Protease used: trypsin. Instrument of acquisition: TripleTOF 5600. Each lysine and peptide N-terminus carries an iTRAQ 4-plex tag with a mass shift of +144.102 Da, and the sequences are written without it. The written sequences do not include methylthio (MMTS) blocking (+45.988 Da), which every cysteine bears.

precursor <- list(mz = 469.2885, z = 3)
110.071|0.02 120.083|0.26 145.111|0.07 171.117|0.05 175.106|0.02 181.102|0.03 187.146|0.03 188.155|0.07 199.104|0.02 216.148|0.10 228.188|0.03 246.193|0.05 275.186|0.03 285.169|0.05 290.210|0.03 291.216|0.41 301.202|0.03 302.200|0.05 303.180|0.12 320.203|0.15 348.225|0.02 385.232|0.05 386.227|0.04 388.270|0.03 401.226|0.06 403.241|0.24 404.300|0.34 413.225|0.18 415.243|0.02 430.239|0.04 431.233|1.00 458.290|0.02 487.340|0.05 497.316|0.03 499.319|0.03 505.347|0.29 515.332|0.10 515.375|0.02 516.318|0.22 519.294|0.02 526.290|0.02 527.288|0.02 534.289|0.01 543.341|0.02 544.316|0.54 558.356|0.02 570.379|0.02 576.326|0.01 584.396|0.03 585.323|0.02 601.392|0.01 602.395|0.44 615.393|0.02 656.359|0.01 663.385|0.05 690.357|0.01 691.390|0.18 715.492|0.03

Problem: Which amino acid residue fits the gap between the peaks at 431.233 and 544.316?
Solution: The separation is 113.083, consistent with leucine or isoleucine (L/I) at residue mass 113.084.

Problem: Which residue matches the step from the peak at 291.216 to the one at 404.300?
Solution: The spacing comes out at 113.084. That corresponds to leucine or isoleucine (L/I), residue mass 113.084.

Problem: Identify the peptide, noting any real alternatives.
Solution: ASQIFIPTLK, probability 0.99

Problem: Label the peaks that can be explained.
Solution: 120.083 is imm F; 145.111 is intact tag; 216.148 is b1+; 275.186 is a2+; 285.169 is b2-H2O+; 291.216 is y1+; 303.180 is b2+; 403.241 is a3+; 404.300 is y2+; 413.225 is b3-H2O+; 431.233 is b3+; 487.340 is y3-H2O+; 505.347 is y3+; 527.288 is b4-NH3+; 543.341 is y8-H2O++; 544.316 is b4+; 584.396 is y4-H2O+; 602.395 is y4+; 691.390 is b5+; 715.492 is y5+

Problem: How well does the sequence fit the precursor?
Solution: m/z calculated: 469.2934. Resulting error: -10.5 ppm.

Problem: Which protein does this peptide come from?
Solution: Proline--tRNA ligase (proS, B5EKH7), residues 3 to 12.

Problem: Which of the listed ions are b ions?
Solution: b1, b2, b3, b4 and b5.